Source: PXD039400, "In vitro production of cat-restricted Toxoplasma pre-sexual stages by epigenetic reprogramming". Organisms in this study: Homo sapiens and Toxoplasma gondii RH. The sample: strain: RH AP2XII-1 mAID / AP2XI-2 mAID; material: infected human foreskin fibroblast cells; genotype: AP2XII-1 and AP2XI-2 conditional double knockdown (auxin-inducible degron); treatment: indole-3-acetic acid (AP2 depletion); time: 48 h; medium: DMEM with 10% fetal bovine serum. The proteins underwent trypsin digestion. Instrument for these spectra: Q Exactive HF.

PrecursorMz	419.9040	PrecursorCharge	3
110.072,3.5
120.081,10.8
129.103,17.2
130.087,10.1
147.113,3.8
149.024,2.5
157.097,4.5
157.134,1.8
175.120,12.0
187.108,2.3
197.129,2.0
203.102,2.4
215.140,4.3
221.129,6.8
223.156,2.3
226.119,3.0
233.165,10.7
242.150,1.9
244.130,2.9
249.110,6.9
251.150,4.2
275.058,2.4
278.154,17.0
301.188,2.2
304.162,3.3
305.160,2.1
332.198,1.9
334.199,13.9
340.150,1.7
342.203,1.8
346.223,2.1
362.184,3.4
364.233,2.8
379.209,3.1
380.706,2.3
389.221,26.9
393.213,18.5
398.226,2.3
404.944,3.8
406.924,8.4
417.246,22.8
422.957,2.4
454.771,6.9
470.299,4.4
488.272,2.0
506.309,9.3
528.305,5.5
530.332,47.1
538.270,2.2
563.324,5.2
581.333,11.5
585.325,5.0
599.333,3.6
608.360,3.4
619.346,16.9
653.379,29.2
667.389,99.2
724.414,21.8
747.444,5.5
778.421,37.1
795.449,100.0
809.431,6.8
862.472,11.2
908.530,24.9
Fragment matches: y1 +R at 175.120, y2 +E at 304.162, y3 +L at 417.246, y4 +L at 530.332, y5 +H at 667.389, y5^2+ at 334.199, y6 +Q at 795.449, y6^2+ at 398.226, y7 +I at 908.530, y7^2+ at 454.771, y8^2+ +F at 528.305, b2 +TT at 203.102, y6-NH3 at 778.421, y6-H2O^2+ at 389.221, int(HL-CO) at 223.156, int(IQ) at 242.150, int(HL) at 251.150, int(HLL) at 364.233, int(IQH) at 379.209, imm. H at 110.072, imm. F at 120.081
Best hit: TTFIQHLLER (0.99)
Modifications: none | Mass error: +1.9 ppm | Bonds covered: 8 of 9 | Observed mass: 1256.690 Da | Order taken from the database: none